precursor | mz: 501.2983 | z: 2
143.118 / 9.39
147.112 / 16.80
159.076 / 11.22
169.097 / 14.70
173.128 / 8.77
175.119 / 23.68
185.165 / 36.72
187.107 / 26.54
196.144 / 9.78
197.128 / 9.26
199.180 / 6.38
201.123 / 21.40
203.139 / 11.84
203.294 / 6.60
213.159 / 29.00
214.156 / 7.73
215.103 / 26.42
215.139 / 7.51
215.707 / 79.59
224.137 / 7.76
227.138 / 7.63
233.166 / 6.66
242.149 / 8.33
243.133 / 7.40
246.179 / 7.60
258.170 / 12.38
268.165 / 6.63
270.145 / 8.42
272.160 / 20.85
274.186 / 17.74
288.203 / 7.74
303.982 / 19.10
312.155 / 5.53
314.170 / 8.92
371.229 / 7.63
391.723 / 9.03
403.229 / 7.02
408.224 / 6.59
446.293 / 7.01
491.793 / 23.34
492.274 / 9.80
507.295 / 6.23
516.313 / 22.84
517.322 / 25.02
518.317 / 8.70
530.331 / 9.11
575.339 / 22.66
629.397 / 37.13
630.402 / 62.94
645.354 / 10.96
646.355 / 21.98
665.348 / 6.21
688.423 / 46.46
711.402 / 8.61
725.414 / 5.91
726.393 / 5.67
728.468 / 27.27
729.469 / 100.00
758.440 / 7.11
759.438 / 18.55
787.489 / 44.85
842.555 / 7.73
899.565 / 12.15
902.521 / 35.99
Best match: VDVLESLVK
Certainty: 0.99
Modifications: none
Precursor mass error: +1.6 ppm
Bonds covered: 7 of 8
Species: Bos taurus
Measured neutral mass: 1000.582 Da
Peak identities: 688.423 = y6; 787.489 = y7; 902.521 = y8; 187.107 = a2; 215.103 = b2; 575.339 = y5; 147.112 = y1; 314.170 = b3; 246.179 = y2; 215.139 = y4-17^2+; 446.293 = y4
Probable co-eluting peptide: TGIVLLEVR, charge 2, m/z 500.31; its peaks: 159.076 = b2; 175.119 = y1; 272.160 = b3; 274.186 = y2; 371.229 = b4; 403.229 = y3; 516.313 = y4; 629.397 = y5; 728.468 = y6

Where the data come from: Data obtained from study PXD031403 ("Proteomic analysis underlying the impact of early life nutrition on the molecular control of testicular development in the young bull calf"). Sampled organism(s): Bos taurus. Sample conditions: material: testes parenchyma. enzyme=trypsin. The spectra come from Q Exactive, and fragmentation was by HCD.